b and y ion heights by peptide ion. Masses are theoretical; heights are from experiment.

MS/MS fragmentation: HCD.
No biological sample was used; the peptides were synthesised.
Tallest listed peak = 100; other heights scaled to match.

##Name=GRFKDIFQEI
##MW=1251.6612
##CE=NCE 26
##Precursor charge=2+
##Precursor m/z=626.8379
n, Ion m/z, RA, ion
1, 132.1019, 10, y1
2, 214.1299, 3, b2
3, 261.1445, 10, y2
4, 389.2031, 15, y3
5, 432.7400, 7, b7^2+
6, 489.2932, 11, b4
7, 496.7693, 29, b8^2+
8, 536.2715, 8, y4
9, 561.2905, 100, b9^2+
10, 604.3202, 41, b5
11, 649.3555, 3, y5
12, 717.4042, 37, b6
13, 864.4727, 53, b7
14, 992.5312, 51, b8
15, 1039.5459, 3, y8
16, 1121.5739, 7, b9
END

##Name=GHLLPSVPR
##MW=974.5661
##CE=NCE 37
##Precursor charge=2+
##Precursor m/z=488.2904
n, Ion m/z, RA, ion
1, 175.1190, 11, y1
2, 195.0876, 100, b2
3, 272.1717, 13, y2
4, 278.1661, 1, y5^2+
5, 308.1717, 68, b3
6, 371.2401, 2, y3
7, 421.2558, 3, b4
8, 458.2722, 4, y4
9, 555.3250, 91, y5
10, 668.4090, 38, y6
11, 781.4930, 38, y7
END

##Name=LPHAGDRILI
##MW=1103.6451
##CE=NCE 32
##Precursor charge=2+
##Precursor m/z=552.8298
n, Ion m/z, RA, ion
1, 132.1019, 2, y1
2, 211.1441, 5, b2
3, 245.1860, 1, y2
4, 348.2030, 7, b3
5, 374.1985, 2, b7^2+
6, 419.2401, 2, b4
7, 430.7405, 6, b8^2+
8, 447.7614, 100, y8^2+
9, 487.2825, 8, b9^2+
10, 496.2878, 40, y9^2+
11, 514.3712, 4, y4
12, 686.4196, 26, y6
13, 757.4567, 50, y7
14, 894.5156, 28, y8
15, 991.5684, 3, y9
END

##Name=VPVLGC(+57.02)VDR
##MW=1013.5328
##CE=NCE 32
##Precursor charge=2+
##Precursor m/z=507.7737
n, Ion m/z, RA, ion
1, 175.1190, 13, y1
2, 197.1284, 62, b2
3, 290.1459, 1, y2
4, 296.1969, 10, b3
5, 360.1789, 2, y6^2+
6, 389.2143, 2, y3
7, 409.2809, 4, b4
8, 409.7131, 1, y7^2+
9, 458.2395, 85, y8^2+
10, 549.2449, 6, y4
11, 606.2664, 60, y5
12, 719.3505, 100, y6
13, 818.4189, 49, y7
14, 915.4717, 18, y8
END